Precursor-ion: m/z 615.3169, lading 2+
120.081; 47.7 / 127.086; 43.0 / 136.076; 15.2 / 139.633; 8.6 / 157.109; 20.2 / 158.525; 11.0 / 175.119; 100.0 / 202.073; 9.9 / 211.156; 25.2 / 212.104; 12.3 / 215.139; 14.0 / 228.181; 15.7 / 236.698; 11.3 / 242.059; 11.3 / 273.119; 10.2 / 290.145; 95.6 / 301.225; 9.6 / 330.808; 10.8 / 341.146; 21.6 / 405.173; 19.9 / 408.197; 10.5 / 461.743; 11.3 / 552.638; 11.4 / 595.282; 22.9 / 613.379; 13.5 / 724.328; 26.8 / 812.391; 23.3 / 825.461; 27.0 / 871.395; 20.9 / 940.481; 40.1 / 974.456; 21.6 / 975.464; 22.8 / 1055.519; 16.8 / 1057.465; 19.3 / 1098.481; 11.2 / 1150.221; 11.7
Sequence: RVPLFPDDDR (very strong)
Mods: none
Calculated monoisotopic mass: 1228.6200 Da
Share of listed intensity explained: 56%
Bonds covered: 5 of 9
Organism: Salpingoeca rosetta
Neutral mass: 1228.619 Da
Order taken from the database: R1-V2, P3-F5, P6-D7
Ion assignments: 175.119 y1, 290.145 y2, 120.081 F immonium, 940.481 b8, 825.461 b7, 975.464 y8 13C, 974.456 y8, 157.109 y1-H2O, 405.173 y3, 1055.519 b9, 228.181 a2, 613.379 b5, 461.743 b8-H2O^2+, 273.119 y2-NH3

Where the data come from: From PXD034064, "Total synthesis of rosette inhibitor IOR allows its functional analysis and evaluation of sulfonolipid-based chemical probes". Protein digestion was performed with trypsin.